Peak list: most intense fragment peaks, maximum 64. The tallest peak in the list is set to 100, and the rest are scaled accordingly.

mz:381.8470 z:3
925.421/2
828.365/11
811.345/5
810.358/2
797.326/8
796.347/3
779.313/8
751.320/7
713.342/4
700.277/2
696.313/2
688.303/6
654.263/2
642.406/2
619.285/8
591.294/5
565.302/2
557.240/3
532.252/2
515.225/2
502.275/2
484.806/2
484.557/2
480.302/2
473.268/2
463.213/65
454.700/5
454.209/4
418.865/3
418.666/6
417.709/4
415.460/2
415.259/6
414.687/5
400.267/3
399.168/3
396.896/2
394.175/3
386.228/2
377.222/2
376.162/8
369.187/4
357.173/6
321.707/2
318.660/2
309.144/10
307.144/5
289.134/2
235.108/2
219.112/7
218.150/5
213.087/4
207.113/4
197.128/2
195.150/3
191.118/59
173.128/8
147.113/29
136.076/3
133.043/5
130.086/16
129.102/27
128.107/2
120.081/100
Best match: AFPDRYSC(+57.02)K
ID confidence: 99%
Elemental formula: C50H74N14O15S | Monoisotopic mass: 1142.5179 Da | Precursor mass error: +1.1 ppm | Intensity explained: 79% | Bonds covered: 7 of 8 | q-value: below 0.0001 | Protein: Transcriptional repressor CTCFL-like (LOC113503682, A0A7E5WLA4) | Position in protein: 391-399 | Neutral mass: 1142.519 Da | Residues whose order the peaks leave open: A1-F2
Peak labels: imm(F) 120.081 | y7++ 463.213 | a2 191.118 | y1 147.113 | y1-H2O 129.102 | y1-NH3 130.086 | y6 828.365 | y7+++ 309.144 | y3-H2O 376.162 | internal PDRYS 619.285 | internal PDRYSC(+57.02) 779.313 | b2 219.112 | y5++ 357.173 | imm(C(cam)) 133.043 | y7-NH3++ 454.700 | y6++ 414.687 | y6-NH3 811.345 | y2 307.144 | y5 713.342 | internal PD 213.087 | internal PDR 369.187 | y7-H2O++ 454.209 | imm(Y) 136.076 | y3 394.175 | y4 557.240 | y6-H2O 810.358 | y7 925.421 | y2-H2O 289.134 | y5-NH3 696.313 | internal PDRY 532.252

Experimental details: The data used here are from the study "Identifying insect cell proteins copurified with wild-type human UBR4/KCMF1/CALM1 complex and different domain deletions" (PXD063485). The origin of the sample is Trichoplusia ni. Sample conditions: strain: High Five cells; material: purified recombinant human UBR4/KCMF1/CALM1 complex with copurified insect proteins; extract: HisTrap affinity and size-exclusion purification. Protease: trypsin. Fragmentation was carried out by HCD, with Orbitrap Exploris 480 as the instrument.